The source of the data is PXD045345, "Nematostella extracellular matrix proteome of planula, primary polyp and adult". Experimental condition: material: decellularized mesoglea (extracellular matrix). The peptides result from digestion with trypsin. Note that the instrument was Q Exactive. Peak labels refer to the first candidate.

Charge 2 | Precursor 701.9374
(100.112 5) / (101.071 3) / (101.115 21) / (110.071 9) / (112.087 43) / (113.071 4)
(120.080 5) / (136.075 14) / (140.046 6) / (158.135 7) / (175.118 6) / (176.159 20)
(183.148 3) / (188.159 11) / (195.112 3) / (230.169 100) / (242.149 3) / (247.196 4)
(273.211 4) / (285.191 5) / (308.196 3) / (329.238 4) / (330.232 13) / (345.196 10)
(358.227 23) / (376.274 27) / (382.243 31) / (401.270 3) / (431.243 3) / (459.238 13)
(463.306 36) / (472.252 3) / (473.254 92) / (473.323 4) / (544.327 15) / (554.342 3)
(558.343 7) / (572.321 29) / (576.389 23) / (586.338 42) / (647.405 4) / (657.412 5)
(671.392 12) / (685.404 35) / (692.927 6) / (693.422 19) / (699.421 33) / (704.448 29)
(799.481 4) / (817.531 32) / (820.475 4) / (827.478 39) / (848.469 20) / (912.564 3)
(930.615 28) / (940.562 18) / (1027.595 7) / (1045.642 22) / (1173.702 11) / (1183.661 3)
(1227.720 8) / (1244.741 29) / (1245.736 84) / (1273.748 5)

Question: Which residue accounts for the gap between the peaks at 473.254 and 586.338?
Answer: They sit 113.084 apart, and that matches leucine or isoleucine (L/I) (residue mass 113.084).

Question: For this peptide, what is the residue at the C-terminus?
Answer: Lysine (K).

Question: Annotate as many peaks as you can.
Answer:
376.274 y1+
463.306 y2+
576.389 y3+
704.448 y4+
817.531 y5+
930.615 y6+
1045.642 y7+
358.227 b1+
473.254 b2+
586.338 b3+
699.421 b4+
827.478 b5+
940.562 b6+
1027.595 b7+
330.232 a1+
558.343 a3+
799.481 a5+
912.564 a6+
692.927 precursor-H2O++
693.422 precursor-NH3++
242.149 internal IQ
101.071 Imm-Q
230.169 whole tag

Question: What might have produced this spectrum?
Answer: [TMT6plex]-QDIIQLSK[TMT6plex] (0.99)

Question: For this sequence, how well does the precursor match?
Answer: Referenced to the computed m/z of 701.9371, the error is +0.4 ppm.

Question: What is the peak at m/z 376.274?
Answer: The ion observed at m/z 376.274 is y1+. It represents the last residue (K), charge 1+.